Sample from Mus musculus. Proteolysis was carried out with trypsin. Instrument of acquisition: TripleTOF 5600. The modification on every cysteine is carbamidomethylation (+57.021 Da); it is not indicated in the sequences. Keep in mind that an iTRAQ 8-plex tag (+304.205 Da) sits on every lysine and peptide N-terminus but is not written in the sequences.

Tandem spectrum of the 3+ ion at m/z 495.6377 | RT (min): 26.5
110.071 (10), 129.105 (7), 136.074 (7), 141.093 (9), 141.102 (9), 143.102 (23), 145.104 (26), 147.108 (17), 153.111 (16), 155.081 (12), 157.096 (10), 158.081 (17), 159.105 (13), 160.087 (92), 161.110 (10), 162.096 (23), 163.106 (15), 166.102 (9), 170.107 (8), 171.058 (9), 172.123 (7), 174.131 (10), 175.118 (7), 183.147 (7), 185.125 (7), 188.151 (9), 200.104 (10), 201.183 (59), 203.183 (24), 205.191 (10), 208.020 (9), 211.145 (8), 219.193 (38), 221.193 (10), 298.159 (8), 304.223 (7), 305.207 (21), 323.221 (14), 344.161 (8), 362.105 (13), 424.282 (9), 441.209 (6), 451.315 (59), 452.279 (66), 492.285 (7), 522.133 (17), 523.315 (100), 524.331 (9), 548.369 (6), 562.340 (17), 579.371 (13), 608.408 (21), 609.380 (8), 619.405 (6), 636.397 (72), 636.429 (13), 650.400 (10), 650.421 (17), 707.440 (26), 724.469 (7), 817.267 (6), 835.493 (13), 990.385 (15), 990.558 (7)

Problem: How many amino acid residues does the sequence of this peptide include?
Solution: The peptide is 8 residues long.

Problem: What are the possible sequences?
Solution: FALAQAQK
Conf.: firm
Could also be: none close

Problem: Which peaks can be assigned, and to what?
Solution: 424.28 a1; 451.32 y1; 452.28 b1; 523.32 b2; 562.34 y2-NH3; 579.37 y2; 608.41 a3; 636.40 b3; 707.44 b4; 835.49 b5

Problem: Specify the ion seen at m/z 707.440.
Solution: For m/z 707.440, the assignment is b4: the first 4 residues (FALA), charge 1+.